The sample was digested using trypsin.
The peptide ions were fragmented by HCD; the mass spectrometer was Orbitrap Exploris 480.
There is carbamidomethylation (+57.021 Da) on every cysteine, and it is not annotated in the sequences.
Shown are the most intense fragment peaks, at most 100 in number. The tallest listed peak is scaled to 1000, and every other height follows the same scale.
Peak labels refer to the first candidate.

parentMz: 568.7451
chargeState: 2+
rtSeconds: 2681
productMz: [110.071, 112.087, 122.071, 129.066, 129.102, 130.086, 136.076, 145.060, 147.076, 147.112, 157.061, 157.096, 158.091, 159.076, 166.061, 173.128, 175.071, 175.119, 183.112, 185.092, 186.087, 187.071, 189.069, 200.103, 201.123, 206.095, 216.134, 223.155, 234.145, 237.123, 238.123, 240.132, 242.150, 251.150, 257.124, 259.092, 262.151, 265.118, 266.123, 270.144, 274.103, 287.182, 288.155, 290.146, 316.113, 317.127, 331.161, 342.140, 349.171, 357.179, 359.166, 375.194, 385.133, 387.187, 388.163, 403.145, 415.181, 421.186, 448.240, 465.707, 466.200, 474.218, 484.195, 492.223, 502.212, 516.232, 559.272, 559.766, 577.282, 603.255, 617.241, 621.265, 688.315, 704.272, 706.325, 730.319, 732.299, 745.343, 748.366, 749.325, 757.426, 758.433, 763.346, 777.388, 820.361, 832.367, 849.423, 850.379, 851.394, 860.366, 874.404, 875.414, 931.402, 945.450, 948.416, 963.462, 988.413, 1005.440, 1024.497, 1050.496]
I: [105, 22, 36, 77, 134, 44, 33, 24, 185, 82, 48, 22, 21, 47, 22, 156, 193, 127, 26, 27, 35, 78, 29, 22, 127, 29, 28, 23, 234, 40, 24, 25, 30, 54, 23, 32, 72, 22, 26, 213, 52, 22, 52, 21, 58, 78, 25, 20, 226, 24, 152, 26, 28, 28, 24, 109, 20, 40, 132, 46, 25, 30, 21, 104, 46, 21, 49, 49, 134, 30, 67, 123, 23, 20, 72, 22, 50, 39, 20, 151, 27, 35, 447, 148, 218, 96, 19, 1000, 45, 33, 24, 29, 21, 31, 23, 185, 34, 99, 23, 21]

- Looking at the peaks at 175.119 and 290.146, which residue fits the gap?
  A residue mass of 115.027, that of aspartate (D), matches the observed gap of 115.027.

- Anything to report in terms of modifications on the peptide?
  None.

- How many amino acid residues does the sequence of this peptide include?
  The peptide has 10 residues.

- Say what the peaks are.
  175.12: y_1 +R, 290.15: y_2 +D, 421.19: y_3 +M, 492.22: y_4 +A, 621.27: y_5 +E, 749.33: y_6 +Q, 820.36: y_7 +A, 948.42: y_8 +Q, 1005.44: y_9 +G, 189.07: b_2 +MG, 317.13: b_3 +Q, 388.16: b_4 +A, 158.09: y_1-NH3, 603.26: y_5-H2O, 732.30: y_6-NH3, 465.71: y_8-H2O++, 466.20: y_8-NH3++, 988.41: y_9-NH3, 112.09: Imm-R-NH3

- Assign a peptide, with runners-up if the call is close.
  MGQAQEAMDR - firm

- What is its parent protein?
  Amyloid-beta A4 precursor protein-binding family A member 3 (Apba3, O88888), residues 240 to 249 (shared; other genes: 1).

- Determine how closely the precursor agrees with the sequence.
  Computed m/z 568.7448, giving +0.5 ppm error.